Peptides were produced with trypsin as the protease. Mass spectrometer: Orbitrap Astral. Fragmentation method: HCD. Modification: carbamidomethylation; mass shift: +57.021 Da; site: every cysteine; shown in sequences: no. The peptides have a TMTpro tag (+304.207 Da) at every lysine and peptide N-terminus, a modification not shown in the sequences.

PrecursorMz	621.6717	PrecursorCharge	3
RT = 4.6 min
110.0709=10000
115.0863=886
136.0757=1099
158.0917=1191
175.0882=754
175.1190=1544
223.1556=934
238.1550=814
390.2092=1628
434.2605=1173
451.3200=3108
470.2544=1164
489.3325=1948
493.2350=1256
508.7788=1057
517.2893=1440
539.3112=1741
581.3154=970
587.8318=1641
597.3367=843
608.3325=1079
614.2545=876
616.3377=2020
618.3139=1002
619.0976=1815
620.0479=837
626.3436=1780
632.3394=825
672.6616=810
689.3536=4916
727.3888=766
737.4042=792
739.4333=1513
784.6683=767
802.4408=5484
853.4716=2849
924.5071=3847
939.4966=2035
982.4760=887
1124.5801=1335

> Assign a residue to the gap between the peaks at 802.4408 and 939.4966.
The two peaks differ by 137.0558; this matches histidine (H), residue mass 137.0589.

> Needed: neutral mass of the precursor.
A neutral mass of 1861.993 Da follows from (m/z − 1.00728) × 3.

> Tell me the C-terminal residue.
Residue: arginine (R).

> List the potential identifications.
YASINAHLGIEQSR (prob. 99%)

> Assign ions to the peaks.
immonium H (110.0709) | immonium Y (136.0757) | y1-NH3 (158.0917) | y1 (175.1190) | y3 (390.2092) | y8++ (470.2544) | b2 (539.3112) | b8++ (587.8318) | b3-H2O (608.3325) | b9++ (616.3377) | b3 (626.3436) | y5 (632.3394) | y6 (689.3536) | b11++ (737.4042) | b4 (739.4333) | y7 (802.4408) | b5 (853.4716) | b6 (924.5071) | y8 (939.4966) | y10 (1124.5801)

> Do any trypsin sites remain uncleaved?
No missed cleavages.

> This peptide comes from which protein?
Casein kinase I isoform alpha-like (CSNK1A1L, Q8N752), residues 187 to 200 (shared; other genes: 1).